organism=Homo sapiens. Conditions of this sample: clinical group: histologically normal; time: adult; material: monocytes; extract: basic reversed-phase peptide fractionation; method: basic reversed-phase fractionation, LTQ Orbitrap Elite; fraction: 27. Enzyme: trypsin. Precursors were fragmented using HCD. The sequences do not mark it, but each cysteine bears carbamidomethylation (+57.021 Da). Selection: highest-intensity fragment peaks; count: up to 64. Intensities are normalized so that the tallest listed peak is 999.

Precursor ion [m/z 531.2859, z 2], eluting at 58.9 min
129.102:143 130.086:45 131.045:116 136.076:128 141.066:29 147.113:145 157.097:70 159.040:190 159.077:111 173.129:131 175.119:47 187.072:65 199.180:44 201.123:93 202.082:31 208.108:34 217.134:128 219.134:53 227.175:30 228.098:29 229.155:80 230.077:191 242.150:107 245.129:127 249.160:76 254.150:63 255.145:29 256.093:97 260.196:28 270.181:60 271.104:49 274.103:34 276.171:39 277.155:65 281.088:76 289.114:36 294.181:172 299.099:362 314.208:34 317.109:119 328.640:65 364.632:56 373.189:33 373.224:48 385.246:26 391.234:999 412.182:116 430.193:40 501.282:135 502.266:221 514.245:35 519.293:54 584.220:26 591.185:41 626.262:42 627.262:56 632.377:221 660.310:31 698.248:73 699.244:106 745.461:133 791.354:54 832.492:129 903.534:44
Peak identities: y1 at 147.113; y2 at 294.181; y3 at 391.234; y4 at 519.293; y5 at 632.377; y6 at 745.461; y7 at 832.492; y8 at 903.534; b1 at 159.040; b2 at 230.077; b3 at 317.109; b4 at 430.193; y1-H2O at 129.102; y1-NH3 at 130.086; y2-H2O at 276.171; y2-NH3 at 277.155; y3-H2O at 373.224; y4-H2O at 501.282; y4-NH3 at 502.266; b3-H2O at 299.099; b4-H2O at 412.182; a1 at 131.045; a2 at 202.082; a3 at 289.114; int. AS-H2O at 141.066; int. AS at 159.077; int. SL-CO at 173.129; int. LL-CO at 199.180; int. SL at 201.123; int. PF-CO at 217.134; int. LL at 227.175; int. LQ at 242.150; int. PF at 245.129; int. SLL at 314.208; int. QPF at 373.189; int. ASLL at 385.246
Assignment: (+43.01)-DASLLQPFK
Chance of being right: 0.99
Modified residues: carbamylation on the N-terminus
Intensity explained: 75%
Organism: Homo sapiens
Precursor neutral mass: 1060.557 Da
Residues the ladder does not order: none